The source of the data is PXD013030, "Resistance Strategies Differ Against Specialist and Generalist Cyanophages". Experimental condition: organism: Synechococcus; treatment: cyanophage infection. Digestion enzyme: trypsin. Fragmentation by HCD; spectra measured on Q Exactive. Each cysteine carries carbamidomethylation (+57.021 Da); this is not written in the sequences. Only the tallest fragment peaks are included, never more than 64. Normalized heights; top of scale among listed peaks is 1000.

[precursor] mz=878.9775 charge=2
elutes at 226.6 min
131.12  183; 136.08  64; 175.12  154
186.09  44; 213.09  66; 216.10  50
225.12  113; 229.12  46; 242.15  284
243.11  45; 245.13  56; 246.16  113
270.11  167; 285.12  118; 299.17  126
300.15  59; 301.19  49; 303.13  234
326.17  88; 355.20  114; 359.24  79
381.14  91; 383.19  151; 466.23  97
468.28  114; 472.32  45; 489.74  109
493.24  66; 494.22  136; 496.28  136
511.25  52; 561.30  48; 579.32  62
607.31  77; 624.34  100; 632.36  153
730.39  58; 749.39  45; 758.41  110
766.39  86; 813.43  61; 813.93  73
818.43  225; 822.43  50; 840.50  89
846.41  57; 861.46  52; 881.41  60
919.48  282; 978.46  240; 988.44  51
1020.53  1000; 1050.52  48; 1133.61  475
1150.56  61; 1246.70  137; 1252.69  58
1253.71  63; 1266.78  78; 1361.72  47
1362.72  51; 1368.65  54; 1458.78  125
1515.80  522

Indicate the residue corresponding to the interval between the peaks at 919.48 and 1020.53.
The separation is 101.05, consistent with threonine (T) at residue mass 101.05.

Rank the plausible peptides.
#1 LQGPDLITTWCLLAR, 99%

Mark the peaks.
y1 (175.12) | QG internal (186.09) | PD internal (213.09) | b2-NH3 (225.12) | DL internal (229.12) | b2 (242.15) | y2 (246.16) | GPD internal (270.11) | b3 (299.17) | PDL internal (326.17) | y3 (359.24) | GPDL internal (383.19) | y4 (472.32) | b5-H2O (493.24) | b5-NH3 (494.22) | b5 (511.25) | b6-NH3 (607.31) | b6 (624.34) | y5 (632.36) | y13-H2O++ (749.39) | y13++ (758.41) | y14-H2O++ (813.43) | y14-H2O++ isotope (813.93) | y6 (818.43) | y14++ (822.43) | y7 (919.48) | y8 (1020.53) | y9 (1133.61) | y10 (1246.70) | y11 (1361.72) | y11 isotope (1362.72) | y12 (1458.78) | y13 (1515.80)

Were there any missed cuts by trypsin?
None.